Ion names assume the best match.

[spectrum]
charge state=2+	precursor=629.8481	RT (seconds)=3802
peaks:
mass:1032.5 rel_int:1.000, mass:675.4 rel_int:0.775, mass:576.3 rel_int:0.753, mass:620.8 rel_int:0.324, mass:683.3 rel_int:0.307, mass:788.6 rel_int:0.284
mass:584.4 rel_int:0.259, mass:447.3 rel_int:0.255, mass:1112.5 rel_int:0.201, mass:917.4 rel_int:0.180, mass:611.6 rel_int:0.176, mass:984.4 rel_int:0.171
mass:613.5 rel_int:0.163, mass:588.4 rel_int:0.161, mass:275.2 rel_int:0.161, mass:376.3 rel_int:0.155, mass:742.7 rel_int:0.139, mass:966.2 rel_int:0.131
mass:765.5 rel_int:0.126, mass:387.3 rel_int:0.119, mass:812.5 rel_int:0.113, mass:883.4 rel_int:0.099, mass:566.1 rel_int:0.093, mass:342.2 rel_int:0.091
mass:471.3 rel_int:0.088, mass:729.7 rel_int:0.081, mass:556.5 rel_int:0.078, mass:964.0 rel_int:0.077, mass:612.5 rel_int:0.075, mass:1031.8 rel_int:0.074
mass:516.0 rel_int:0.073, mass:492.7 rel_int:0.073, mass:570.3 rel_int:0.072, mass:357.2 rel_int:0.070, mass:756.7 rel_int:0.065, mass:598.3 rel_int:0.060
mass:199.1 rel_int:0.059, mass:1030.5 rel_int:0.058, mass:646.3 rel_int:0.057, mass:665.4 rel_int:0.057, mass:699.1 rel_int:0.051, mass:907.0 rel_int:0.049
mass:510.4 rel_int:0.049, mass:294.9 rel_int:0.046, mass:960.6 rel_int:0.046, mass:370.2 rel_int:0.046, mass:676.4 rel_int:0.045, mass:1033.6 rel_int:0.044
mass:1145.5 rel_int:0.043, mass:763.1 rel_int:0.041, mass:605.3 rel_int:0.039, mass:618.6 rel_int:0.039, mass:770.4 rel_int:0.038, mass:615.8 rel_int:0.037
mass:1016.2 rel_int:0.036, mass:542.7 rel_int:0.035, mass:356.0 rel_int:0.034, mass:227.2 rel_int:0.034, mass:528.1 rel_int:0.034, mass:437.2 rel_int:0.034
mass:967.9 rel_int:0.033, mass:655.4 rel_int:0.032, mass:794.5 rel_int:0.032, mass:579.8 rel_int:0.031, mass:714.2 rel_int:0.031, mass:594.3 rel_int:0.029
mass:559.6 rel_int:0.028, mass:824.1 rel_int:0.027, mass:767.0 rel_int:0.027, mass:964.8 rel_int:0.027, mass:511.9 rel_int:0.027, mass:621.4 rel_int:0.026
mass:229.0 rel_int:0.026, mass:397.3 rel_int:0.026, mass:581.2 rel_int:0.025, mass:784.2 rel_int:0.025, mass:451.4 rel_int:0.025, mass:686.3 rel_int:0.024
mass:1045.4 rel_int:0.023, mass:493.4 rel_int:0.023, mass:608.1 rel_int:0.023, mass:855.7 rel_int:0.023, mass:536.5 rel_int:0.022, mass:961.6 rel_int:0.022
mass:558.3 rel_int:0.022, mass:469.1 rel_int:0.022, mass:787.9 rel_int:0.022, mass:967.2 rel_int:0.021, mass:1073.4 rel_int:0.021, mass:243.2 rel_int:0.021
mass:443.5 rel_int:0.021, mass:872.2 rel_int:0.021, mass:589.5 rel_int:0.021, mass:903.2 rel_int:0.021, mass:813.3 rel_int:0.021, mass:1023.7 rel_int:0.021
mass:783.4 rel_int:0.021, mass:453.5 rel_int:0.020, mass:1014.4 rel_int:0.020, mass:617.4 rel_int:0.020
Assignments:
275.2: y3
376.3: y4
447.3: y5
576.3: y6
675.4: y7
788.6: y8
917.4: y9
1032.5: y10
1145.5: y11
227.2: b2
342.2: b3
471.3: b4
584.4: b5
683.3: b6
812.5: b7
883.4: b8
984.4: b9
1112.5: b11
558.3: y6-H2O
665.4: b6-H2O
794.5: b7-H2O
199.1: a2
620.8: parent-H2O^2
676.4: y7 iso1
813.3: b7 iso1
1033.6: y10 iso1
Likeliest peptide: ILDELVEATGAK
Confidence: very high, 99%
Modifications: none
Chemical formula: C55H95N13O20
Mass error: +0.0 ppm
Explained intensity: 61%
Cleavages seen: 10 of 11
Source protein: CoB--CoM heterodisulfide reductase (MMINT_03230, R9T8P4)
Position in protein: 173-184
Neutral mass: 1257.682 Da
Stretches of unproven order: G10-A11

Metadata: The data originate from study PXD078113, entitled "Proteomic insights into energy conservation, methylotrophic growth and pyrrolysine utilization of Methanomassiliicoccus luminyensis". The origin of the sample is Methanomassiliicoccus luminyensis B10. The sample: strain: B10 (DSM 25720); material: cell pellet; medium: Mpt1 medium with 16.7 mM trimethylamine; setting: anoxic batch culture, H2/CO2 80:20, 37 °C, dark; time: early exponential growth phase; extract: whole-cell protein, SDS-PAGE in-gel digest. The digestion used trypsin. Fragment spectra were generated by CID and measured on LTQ Orbitrap. Fragments were measured at unit resolution, so match them within 0.5 m/z.